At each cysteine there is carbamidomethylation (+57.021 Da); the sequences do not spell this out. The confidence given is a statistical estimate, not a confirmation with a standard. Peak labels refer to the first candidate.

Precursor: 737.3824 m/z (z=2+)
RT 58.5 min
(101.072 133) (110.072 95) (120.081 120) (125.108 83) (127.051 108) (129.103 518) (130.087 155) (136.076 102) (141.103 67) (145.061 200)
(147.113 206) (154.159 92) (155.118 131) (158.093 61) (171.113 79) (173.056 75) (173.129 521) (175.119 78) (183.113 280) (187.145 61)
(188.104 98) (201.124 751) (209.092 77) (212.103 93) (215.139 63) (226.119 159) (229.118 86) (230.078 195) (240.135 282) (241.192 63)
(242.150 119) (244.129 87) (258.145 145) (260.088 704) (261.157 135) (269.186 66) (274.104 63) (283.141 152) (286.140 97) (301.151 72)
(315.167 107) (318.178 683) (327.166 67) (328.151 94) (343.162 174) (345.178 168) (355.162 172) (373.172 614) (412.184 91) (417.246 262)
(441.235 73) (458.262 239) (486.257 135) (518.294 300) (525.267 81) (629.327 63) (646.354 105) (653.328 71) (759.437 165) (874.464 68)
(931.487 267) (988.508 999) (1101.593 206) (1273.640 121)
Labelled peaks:
mz,ion
101.07,immonium Q
127.05,internal-SG-H2O
129.10,y1-H2O
130.09,y1-NH3
145.06,internal-SG
147.11,y1
171.11,internal-IG
173.06,internal-GD
173.13,a2
183.11,b2-H2O
201.12,b2
229.12,internal-DI
230.08,internal-GGD
240.14,b3-H2O
242.15,internal-LQ
244.13,y2-NH3
258.15,b3
260.09,internal-SGD
261.16,y2
286.14,internal-GDI
301.15,y3-NH3
318.18,y3
343.16,internal-GDIG
345.18,a4
355.16,b4-H2O
373.17,b4
417.25,y4
458.26,a5
486.26,b5
518.29,y5
525.27,b6-H2O
629.33,y6-NH3
646.35,y6
759.44,y7
874.46,y8
931.49,y9
988.51,y10
1101.59,y11
1273.64,y13
Sequence: LSGDIGGDLQTVGNK
Confidence: confident
Chemical formula: C61H104N18O24; Calculated mass: 1472.7471 Da; Order not fixed by the main ion series: L1-S2

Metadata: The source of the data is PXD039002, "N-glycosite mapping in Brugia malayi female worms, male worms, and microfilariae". The sample derives from Brugia malayi. Experimental condition: material: microfilariae; time: microfilariae; treatment: PNGase F deglycosylation in 18O water; extract: total tryptic peptides (no enrichment). Digest: trypsin. The instrument was Q Exactive, and the fragmentation method was HCD.